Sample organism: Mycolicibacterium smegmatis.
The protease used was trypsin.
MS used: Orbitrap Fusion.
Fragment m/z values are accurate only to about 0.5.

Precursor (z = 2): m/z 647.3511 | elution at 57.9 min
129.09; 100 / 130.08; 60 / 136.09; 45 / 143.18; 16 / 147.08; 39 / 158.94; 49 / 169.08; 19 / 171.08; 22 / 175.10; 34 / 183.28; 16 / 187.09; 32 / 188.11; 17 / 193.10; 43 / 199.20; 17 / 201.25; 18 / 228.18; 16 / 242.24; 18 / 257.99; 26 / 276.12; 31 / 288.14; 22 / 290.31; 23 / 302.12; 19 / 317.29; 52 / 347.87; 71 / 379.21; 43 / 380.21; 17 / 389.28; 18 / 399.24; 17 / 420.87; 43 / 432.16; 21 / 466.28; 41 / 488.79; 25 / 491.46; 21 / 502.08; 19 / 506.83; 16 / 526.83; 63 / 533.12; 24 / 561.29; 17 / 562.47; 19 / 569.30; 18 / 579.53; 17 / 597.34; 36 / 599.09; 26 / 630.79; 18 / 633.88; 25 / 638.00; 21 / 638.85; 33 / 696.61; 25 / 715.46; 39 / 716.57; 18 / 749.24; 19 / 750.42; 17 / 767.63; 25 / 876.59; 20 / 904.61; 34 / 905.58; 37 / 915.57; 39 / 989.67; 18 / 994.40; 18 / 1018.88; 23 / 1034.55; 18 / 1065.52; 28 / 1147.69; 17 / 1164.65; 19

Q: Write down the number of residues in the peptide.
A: Peptide length = 12 residues.

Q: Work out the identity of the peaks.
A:
147.08	y1 +K
317.29	y3 +GL
432.16	y4 +D
715.46	y6 +PW
915.57	y8 +SL
526.83	y9^2 +H
129.09	b2 +AG
379.21	b4 +LH
466.28	b5 +S
290.31	b6^2 +L
1034.55	b10
561.29	b6-H2O
242.24	b3 or y2-H2O
1147.69	b11 or y10-H2O
158.94	Imm-W
716.57	y6 13C

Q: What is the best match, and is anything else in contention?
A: AGLHSLPWDGLK (prob. 0.99)